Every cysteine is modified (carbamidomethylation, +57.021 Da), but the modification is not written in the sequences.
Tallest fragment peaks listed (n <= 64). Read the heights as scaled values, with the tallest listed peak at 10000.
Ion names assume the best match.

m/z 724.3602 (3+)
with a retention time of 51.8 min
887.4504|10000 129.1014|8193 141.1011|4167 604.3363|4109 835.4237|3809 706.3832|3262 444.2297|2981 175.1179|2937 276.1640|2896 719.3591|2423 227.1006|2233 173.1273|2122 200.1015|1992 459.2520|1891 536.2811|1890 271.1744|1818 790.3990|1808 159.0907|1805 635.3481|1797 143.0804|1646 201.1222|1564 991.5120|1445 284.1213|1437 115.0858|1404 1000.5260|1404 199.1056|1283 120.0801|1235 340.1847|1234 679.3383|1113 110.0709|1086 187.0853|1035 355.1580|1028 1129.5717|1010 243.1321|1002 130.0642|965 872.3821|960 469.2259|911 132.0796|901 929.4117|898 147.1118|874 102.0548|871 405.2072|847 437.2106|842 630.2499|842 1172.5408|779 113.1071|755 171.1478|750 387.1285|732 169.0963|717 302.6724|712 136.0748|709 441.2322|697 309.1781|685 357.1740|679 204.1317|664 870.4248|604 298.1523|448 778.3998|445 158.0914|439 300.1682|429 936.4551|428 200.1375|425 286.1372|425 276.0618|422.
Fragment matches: 175.1179 y1+, 276.1640 y2+, 405.2072 y3+, 604.3363 y5+, 302.6724 y5++, 719.3591 y6+, 790.3990 y7+, 887.4504 y8+, 444.2297 y8++, 1000.5260 y9+, 1129.5717 y10+, 936.4551 y16++, 300.1682 b2+, 929.4117 b7+, 158.0914 y1-NH3+, 870.4248 y8-NH3+, 284.1213 int. PAD, 340.1847 int. PEL, 355.1580 int. PADA, 387.1285 int. CPE, 469.2259 int. PELE, 102.0548 E immonium, 159.0907 W immonium
Interpretation: LWKDCPELELPADAKETR (very strong, 99%)
Molecular formula: C95H151N25O31S
Monoisotopic mass: 2170.0729 Da
Precursor mass error: -6.5 ppm
Explained intensity: 41%
Bonds covered: 11 of 17
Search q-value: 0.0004
Taxon: Streptomyces coelicolor
Order taken from the database: L1-W2, K3-E7, A14-K15

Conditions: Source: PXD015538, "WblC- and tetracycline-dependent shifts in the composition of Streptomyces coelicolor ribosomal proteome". The sample was obtained from Streptomyces coelicolor A3(2). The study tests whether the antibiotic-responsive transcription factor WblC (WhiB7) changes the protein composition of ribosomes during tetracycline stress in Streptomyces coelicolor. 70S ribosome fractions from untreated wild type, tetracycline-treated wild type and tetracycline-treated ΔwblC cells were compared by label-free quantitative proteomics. Sample conditions: strain: A3(2); material: 70S ribosome fraction; genotype: wblC deletion mutant; treatment: tetracycline; dose: 0.25 µg/ml; time: 2 h. Proteins were subjected to digestion with trypsin. Spectra were recorded on Q Exactive using HCD fragmentation.